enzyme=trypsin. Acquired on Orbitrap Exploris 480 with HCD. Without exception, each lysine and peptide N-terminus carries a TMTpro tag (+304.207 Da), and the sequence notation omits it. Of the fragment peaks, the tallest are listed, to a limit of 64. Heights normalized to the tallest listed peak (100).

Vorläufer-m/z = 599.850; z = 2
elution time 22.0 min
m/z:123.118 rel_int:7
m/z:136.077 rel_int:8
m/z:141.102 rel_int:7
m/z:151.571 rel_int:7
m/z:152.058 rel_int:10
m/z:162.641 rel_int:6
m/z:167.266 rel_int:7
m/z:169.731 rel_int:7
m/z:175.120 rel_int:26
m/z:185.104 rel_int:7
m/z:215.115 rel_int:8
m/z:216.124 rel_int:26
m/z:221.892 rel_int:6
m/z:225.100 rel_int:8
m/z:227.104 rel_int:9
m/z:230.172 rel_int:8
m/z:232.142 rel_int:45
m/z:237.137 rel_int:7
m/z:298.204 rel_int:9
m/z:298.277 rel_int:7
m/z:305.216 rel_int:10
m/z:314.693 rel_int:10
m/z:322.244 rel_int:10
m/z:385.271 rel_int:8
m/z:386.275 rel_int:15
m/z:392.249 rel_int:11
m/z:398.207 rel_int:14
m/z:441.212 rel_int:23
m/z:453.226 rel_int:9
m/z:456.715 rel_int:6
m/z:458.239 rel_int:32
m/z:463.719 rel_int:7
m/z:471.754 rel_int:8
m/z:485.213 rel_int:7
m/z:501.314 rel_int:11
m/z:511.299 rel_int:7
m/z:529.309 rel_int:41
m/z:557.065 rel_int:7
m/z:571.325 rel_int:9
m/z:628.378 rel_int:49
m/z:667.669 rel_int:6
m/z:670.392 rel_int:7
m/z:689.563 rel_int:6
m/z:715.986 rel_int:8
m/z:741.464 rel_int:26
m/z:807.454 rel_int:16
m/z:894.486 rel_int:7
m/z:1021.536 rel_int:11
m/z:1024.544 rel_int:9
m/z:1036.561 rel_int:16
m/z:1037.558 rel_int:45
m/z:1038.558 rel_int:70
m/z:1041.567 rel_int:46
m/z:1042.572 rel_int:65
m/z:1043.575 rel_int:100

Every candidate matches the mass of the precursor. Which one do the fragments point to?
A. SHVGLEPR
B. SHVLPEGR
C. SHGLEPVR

Option B, SHVLPEGR. Counting the matched b and y ions gives 7 for A, 10 for B and 5 for C.

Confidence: 0.99
Fragment annotation: 175.12 -> y1+ | 215.12 -> y2-NH3+ | 232.14 -> y2+ | 305.22 -> tag ion | 392.25 -> b1+ | 441.21 -> y4-NH3+ | 458.24 -> y4+ | 501.31 -> a2+ | 511.30 -> b2-H2O+ | 529.31 -> b2+ | 571.33 -> y5+ | 628.38 -> b3+ | 670.39 -> y6+ | 741.46 -> b4+ | 807.45 -> y7+